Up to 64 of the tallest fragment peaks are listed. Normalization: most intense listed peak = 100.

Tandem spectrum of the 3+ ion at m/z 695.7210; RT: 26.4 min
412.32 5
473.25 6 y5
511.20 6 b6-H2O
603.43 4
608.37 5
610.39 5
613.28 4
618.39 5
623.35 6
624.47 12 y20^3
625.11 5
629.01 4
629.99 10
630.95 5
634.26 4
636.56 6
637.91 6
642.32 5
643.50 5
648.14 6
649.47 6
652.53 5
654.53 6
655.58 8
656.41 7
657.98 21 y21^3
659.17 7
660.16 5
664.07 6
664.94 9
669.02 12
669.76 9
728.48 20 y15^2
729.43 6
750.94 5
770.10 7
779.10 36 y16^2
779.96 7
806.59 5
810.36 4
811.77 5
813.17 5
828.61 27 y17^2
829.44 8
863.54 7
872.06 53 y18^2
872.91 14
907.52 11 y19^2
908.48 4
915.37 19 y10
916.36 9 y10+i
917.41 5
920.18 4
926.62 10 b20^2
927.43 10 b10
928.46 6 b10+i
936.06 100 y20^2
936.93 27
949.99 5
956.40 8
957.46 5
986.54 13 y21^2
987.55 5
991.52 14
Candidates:
1. LTGASVTPISSRAAATKPAASK	99%
Modifications: none
Precursor error: -8.5 ppm
Species: Pseudomonas putida
Order not shown by the fragments: P8-S10, S11-R12, A13-K17, P18-A20, S21-K22

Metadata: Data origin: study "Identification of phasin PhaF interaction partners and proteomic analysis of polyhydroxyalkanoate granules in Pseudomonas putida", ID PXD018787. This one is from Pseudomonas putida KT2440. Sample conditions: strain: KT2440; material: soluble cell lysate, Ni-Sepharose eluate; treatment: His6-PhaF bait pull-down; medium: M63 nitrogen-limited minimal medium with 15 mM sodium octanoate; time: 24 hours; extract: Ni-Sepharose affinity elution. The peptides result from digestion with trypsin. Spectra were acquired by CID fragmentation; the instrument was LTQ Orbitrap Velos. Fragment m/z values are accurate only to about 0.5.